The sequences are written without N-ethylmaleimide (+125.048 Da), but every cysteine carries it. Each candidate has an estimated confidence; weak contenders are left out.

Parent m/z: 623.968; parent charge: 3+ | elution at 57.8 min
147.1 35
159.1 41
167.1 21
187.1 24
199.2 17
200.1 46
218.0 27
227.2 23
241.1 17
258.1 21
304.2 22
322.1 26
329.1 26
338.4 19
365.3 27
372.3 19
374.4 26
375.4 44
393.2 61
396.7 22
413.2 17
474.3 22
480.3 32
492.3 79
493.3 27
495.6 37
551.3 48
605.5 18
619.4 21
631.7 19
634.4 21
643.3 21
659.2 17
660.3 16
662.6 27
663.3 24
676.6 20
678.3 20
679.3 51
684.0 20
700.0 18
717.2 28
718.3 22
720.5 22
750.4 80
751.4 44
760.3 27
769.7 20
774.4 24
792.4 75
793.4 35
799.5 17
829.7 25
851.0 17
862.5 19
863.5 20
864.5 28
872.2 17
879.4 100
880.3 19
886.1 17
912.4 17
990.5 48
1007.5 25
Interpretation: [Acetyl]-AHAAVWNAQEAQADFAK (confidence 85%)
Mods: acetylation on the N-terminus
Chemical formula: C83H120N24O26
Cleavages seen: 14 of 16
Precursor neutral mass: 1868.882 Da
Residues whose order the peaks leave open: A1-A3
Interpreted peaks:
m/z 147.1: y1
m/z 159.1: immonium W
m/z 200.1: y2-H2O
m/z 218.0: y2
m/z 322.1: b3
m/z 365.3: y3
m/z 393.2: b4
m/z 396.7: b7++
m/z 474.3: b5-H2O
m/z 480.3: y4
m/z 492.3: b5
m/z 493.3: b5 13C
m/z 551.3: y5
m/z 678.3: b6
m/z 679.3: y6
m/z 750.4: y7
m/z 751.4: y7 13C
m/z 774.4: b7-H2O
m/z 792.4: b7
m/z 793.4: b7 13C
m/z 862.5: b16++
m/z 863.5: b8
m/z 879.4: y8
m/z 880.3: y8 13C
m/z 1007.5: y9

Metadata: The study covers Homo sapiens and Mus musculus. The sample: extract: in-gel tryptic digest. Enzyme used for proteolysis: trypsin. MS2 spectra: HCD, acquired on Orbitrap Fusion Lumos. Fragment tolerance: 0.5 m/z.